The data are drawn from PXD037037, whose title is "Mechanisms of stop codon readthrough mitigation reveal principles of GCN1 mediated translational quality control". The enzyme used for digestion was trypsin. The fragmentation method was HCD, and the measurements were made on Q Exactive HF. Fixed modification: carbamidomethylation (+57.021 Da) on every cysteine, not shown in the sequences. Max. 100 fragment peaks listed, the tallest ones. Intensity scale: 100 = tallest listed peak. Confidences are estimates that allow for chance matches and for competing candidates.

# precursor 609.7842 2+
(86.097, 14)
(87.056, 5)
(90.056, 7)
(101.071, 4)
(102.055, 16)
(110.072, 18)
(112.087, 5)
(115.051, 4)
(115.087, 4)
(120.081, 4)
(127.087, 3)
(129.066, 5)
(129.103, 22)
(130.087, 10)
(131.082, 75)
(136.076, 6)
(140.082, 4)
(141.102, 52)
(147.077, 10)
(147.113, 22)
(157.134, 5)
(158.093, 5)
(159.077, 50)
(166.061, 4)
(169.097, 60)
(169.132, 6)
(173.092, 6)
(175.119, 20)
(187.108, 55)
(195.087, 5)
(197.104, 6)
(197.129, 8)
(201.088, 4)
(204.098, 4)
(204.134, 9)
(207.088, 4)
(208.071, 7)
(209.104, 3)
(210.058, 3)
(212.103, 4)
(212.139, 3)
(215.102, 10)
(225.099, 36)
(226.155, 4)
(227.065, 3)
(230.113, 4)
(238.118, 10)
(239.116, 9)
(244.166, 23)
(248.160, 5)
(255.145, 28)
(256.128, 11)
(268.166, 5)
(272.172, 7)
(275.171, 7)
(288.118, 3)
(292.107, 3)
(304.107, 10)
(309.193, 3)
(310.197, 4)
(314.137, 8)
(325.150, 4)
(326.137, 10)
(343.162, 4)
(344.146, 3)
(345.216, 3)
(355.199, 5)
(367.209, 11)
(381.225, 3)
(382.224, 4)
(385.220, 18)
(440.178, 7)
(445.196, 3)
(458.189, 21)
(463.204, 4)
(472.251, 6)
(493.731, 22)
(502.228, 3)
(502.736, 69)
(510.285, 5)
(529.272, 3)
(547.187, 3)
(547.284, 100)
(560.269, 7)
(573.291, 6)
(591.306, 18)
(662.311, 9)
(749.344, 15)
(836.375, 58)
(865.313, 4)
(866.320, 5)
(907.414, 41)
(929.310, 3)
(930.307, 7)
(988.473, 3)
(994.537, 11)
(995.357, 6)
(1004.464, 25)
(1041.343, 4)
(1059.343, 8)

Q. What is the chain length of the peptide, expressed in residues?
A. Number of residues: 12.

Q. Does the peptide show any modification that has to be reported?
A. None to report.

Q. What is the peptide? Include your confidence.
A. DVPASSDPTSSR, probability 0.99

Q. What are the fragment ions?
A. y1 = 175.119, y5 = 547.284, y6 = 662.311, y7 = 749.344, y8 = 836.375, y9 = 907.414, y10 = 1004.464, y10^2+ = 502.736, b2 = 215.102, y1-NH3 = 158.093, y5-H2O = 529.272, y10-H2O^2+ = 493.731, a2 = 187.108, PAS-H2O internal = 238.118, PAS internal = 256.128, VPA internal = 268.166, DPT internal = 314.137, PASS internal = 343.162, VPAS internal = 355.199, PASSD internal = 458.189, imm. R-NH3 = 112.087